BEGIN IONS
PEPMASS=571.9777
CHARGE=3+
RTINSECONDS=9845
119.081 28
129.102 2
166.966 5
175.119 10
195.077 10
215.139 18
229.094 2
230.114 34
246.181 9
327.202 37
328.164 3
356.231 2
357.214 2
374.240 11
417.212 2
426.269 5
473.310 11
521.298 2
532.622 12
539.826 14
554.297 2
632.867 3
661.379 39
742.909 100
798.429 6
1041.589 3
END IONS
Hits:
1. TQYGWHVLEVLGRR, 0.90
Modified residues: none; Elemental formula: C78H120N24O20; Explained intensity: 55%; From protein: Chaperone SurA (surA, Q88QT4); Precursor neutral mass: 1712.911 Da; Residues the ladder does not order: T1-Q2, H6-R13
Fragment matches:
mz,ion
175.119,y1
230.114,b2
539.826,y9++
632.867,y10++
661.379,y11++
742.909,y12++
798.429,y13-NH3++

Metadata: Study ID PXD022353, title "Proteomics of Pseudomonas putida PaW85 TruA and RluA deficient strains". Taxonomy: Pseudomonas putida KT2440. Experimental condition: strain: PaW85 (KT2440 isogenic); material: whole cells; genotype: truA deletion; medium: M9 glucose + casamino acids; time: mid-log phase. Peptides were generated by digestion with trypsin. Spectra from LTQ Orbitrap XL.